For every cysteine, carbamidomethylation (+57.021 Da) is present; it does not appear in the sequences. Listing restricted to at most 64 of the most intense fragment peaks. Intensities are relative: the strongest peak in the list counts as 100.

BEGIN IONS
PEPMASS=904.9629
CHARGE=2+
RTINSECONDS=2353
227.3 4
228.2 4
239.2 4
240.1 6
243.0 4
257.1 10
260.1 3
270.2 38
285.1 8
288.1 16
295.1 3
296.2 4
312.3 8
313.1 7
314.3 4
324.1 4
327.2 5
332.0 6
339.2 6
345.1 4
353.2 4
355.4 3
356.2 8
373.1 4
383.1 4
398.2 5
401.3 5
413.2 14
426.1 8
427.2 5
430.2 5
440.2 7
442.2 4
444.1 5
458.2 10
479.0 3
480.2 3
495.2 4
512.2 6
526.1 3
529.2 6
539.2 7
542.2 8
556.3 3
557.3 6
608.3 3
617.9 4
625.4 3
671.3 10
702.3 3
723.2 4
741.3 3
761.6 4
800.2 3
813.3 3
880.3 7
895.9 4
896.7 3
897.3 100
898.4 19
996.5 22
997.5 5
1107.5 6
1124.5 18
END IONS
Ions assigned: 260.1 is a3, 270.2 is b3-H2O, 288.1 is b3, 295.1 is y2-NH3, 312.3 is y2, 383.1 is b4-H2O, 401.3 is b4, 413.2 is y3, 430.2 is a5, 440.2 is b5-H2O, 458.2 is b5, 529.2 is a6, 539.2 is b6-H2O, 542.2 is y4, 557.3 is b6, 671.3 is y5, 880.3 is y7-NH3, 895.9 is prec-H2O 2+, 897.3 is y7, 898.4 is y7 M+1, 996.5 is y8, 997.5 is y8 M+1, 1107.5 is y9-NH3, 1124.5 is y9
Candidate peptides: {"SSIIGVQQVPEEETHR": "99%"}
Monoisotopic mass: 1807.9064 Da
Precursor error: +2.7 ppm
Protein's organism: Bacillus subtilis
Observed mass: 1807.911 Da

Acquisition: Origin (species): Bacillus subtilis subsp. subtilis NCIB 3610 = ATCC 6051 = DSM 10. Sample conditions: strain: NCIB 3610; material: pellicle biofilm cells; time: 32 h. Cleaved with trypsin. Note that fragmentation was by HCD. Fragments were measured at unit resolution, so match them within 0.5 m/z.